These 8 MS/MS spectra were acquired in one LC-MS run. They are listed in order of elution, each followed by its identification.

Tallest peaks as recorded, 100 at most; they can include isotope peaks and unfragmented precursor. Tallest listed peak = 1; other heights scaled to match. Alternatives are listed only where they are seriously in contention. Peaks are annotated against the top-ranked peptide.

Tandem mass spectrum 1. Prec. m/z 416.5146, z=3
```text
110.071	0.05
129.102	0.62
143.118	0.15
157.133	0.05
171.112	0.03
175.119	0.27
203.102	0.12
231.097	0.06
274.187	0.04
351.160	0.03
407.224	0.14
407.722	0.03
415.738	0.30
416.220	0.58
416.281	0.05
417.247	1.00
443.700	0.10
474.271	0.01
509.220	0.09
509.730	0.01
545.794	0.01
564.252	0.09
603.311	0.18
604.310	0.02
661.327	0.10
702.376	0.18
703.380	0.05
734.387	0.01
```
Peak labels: 110.071 is immonium H, 175.119 is y1, 203.102 is a2, 231.097 is b2, 351.160 is y7^2+, 443.700 is y10^2+, 509.220 is y11^2+, 564.252 is y6
Best match: TEMGAGHGGMSGR
Confidence: 90%
Modifications: none
Bonds covered: 5 of 12
Protein match: Peptidase (PP_4583, Q88E83)
Precursor neutral mass: 1246.522 Da

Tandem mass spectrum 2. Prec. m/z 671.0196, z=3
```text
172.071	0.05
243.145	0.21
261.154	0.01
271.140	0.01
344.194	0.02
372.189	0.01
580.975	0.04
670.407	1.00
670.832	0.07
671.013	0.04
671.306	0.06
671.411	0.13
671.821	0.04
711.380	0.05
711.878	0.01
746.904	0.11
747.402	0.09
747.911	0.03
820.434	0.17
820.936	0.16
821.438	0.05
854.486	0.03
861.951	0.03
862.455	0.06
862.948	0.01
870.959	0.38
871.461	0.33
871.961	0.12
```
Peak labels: 172.071 is b3, 243.145 is y2-H2O, 261.154 is y2, 271.140 is b4, 344.194 is a5, 372.189 is b5, 711.380 is y12^2+, 711.878 is y12^2+ isotope, 746.904 is y13^2+, 747.402 is y13^2+ isotope, 820.434 is y14^2+, 820.936 is y14^2+ isotope, 821.438 is y14^2+ 2nd isotope, 854.486 is y7, 861.951 is y15-H2O^2+, 862.455 is y15-NH3^2+, 870.959 is y15^2+, 871.461 is y15^2+ isotope, 871.961 is y15^2+ 2nd isotope
Best match: GGGVTFAARPQDHSQKLNK
Confidence: 90%
Modifications: none
Bonds covered: 7 of 18
Protein match: Large ribosomal subunit protein uL4 (rplD, Q88QN4)
Precursor neutral mass: 2010.037 Da

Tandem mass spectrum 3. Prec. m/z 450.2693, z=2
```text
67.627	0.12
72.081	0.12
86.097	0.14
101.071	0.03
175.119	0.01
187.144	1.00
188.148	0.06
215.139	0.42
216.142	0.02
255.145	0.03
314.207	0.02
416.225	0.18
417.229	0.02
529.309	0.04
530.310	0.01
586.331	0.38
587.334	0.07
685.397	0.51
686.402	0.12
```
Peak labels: 72.081 is immonium V, 86.097 is immonium L/I, 175.119 is y1, 187.144 is a2, 188.148 is a2 isotope, 215.139 is b2, 216.142 is b2 isotope, 255.145 is y2-NH3, 314.207 is b3, 416.225 is y4, 417.229 is y4 isotope, 529.309 is y5, 530.310 is y5 isotope, 586.331 is y6, 587.334 is y6 isotope, 685.397 is y7, 686.402 is y7 isotope
Best match: TIVGIGSPR
Confidence: 98%
Modifications: none
Bonds covered: 5 of 8
Protein match: NADH-quinone oxidoreductase subunit G (nuoG, Q88FH2)
Precursor neutral mass: 898.524 Da

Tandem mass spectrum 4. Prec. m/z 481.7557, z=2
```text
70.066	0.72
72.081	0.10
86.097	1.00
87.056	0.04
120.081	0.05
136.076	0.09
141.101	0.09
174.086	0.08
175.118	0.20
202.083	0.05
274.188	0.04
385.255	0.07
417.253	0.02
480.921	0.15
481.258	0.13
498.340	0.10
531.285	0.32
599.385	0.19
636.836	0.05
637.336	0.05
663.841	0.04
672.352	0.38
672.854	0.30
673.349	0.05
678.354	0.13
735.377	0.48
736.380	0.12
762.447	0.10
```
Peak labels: 72.081 is immonium V, 86.097 is immonium L/I, 87.056 is a2, 120.081 is immonium F, 175.118 is y1, 274.188 is y2, 531.285 is y5, 678.354 is y6, 735.377 is y7, 736.380 is y7 isotope
Best match: GGIGFGAEVR
Confidence: 99%
Modifications: none
Bonds covered: 5 of 9
Protein match: ATP-dependent Clp protease ATP-binding subunit ClpX (clpX, Q88KI9)
Precursor neutral mass: 961.497 Da
Further peaks fit a co-eluting peptide: NSYTILPR (2+, m/z 482.27): 202.083 is b2, 385.255 is y3, 498.340 is y4, 599.385 is y5, 762.447 is y6

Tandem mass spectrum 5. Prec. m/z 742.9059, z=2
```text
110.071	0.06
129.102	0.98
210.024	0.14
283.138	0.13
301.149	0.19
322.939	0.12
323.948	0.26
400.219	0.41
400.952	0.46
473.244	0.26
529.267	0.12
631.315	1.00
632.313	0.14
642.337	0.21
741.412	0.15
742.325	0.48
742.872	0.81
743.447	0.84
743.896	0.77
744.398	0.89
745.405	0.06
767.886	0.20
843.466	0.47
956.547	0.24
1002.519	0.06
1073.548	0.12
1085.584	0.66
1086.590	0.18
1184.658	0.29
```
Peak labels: 283.138 is b3-H2O, 301.149 is b3, 400.219 is b4, 473.244 is y5, 529.267 is b5, 631.315 is y7, 632.313 is y7 isotope, 642.337 is b6, 843.466 is y9, 956.547 is y10, 1085.584 is y11, 1086.590 is y11 isotope, 1184.658 is y12
Best match: DGKVELVIGTPGGSR
Confidence: 90%
Modifications: none
Bonds covered: 6 of 14
Protein match: Glutathione hydrolase proenzyme (ggt, Q88E09)
Precursor neutral mass: 1483.797 Da

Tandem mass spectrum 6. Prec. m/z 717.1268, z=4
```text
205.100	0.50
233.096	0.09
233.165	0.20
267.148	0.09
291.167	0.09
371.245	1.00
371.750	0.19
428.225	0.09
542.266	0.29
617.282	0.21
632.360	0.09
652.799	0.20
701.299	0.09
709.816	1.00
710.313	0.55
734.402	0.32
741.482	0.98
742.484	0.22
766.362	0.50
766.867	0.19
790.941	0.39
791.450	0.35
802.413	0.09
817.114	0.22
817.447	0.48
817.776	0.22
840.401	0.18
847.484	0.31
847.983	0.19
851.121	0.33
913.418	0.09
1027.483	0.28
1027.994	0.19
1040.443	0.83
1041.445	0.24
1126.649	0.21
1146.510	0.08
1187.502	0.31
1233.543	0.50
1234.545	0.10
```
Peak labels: 371.245 is y7^2+, 371.750 is y7^2+ isotope, 632.360 is y13^2+, 734.402 is y15^2+, 741.482 is y7, 742.484 is y7 isotope, 790.941 is y16^2+, 817.114 is y24^3+, 817.447 is y24^3+ isotope, 817.776 is y24^3+ 2nd isotope, 840.401 is b9-H2O, 847.484 is y17^2+, 847.983 is y17^2+ isotope, 1027.483 is b21^2+, 1126.649 is y12
Best match: GGSNTGLRDDAQLIGFHGDAAAPTAVLLK
Confidence: 90%
Modifications: none
Bonds covered: 8 of 28
Protein match: Malate synthase G (glcB, Q88QX8)
Precursor neutral mass: 2864.478 Da

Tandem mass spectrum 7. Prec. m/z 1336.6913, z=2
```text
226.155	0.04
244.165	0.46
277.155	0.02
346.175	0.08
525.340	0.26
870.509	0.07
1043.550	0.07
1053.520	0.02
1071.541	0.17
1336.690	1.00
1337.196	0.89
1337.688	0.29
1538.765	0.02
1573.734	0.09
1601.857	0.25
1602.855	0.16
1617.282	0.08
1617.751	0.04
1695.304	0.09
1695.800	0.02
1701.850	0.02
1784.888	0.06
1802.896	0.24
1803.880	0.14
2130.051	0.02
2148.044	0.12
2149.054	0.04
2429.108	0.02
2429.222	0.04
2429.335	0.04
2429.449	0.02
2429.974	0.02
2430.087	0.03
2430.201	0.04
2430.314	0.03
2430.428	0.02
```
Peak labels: 226.155 is y2-H2O, 244.165 is y2, 346.175 is int(TPF), 525.340 is y5, 870.509 is y8, 1043.550 is a10, 1071.541 is b10, 1538.765 is b14, 1601.857 is y14, 1602.855 is y14 isotope, 1701.850 is b15, 1784.888 is b16-H2O, 1802.896 is b16, 2130.051 is b19-H2O, 2148.044 is b19, 2149.054 is b19 isotope, 2429.222 is b22
Best match: LFSITGLDSHPELQYTPFTPAIPK
Confidence: 90%
Modifications: none
Bonds covered: 6 of 23
Protein match: Polyphosphate kinase (ppk, Q88CG4)
Precursor neutral mass: 2671.368 Da

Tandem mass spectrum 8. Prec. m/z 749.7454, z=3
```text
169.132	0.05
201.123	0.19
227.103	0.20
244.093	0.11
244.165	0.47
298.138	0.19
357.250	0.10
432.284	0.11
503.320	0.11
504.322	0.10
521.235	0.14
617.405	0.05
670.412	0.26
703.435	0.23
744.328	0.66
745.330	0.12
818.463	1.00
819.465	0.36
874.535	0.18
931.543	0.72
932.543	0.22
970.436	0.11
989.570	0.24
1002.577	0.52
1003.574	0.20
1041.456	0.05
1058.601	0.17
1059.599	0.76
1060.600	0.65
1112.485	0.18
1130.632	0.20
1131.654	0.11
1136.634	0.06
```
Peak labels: 201.123 is a2, 244.093 is int(QD), 432.284 is y4, 503.320 is y5, 670.412 is b6, 703.435 is y7, 818.463 is y8, 819.465 is y8 isotope, 931.543 is y9, 932.543 is y9 isotope, 1002.577 is b9, 1003.574 is b9 isotope, 1130.632 is y11
Best match: DLKLTVFGQDQAIDSLATAIK
Confidence: 90%
Modifications: none
Bonds covered: 8 of 20
Protein match: ATP-dependent serine protease (clpA, Q88FS5)
Precursor neutral mass: 2246.214 Da
Further peaks fit a co-eluting peptide: SHYGVEAPEAAFDSAVLFLPK (3+, m/z 750.05): 244.165 is y2, 357.250 is y3, 617.405 is y5, 744.328 is b7, 874.535 is y8, 989.570 is y9, 1136.634 is y10

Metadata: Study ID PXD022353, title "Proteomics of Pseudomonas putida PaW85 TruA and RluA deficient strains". The sample under study is from Pseudomonas putida KT2440. Protease used: trypsin. Analysis was carried out on LTQ Orbitrap XL.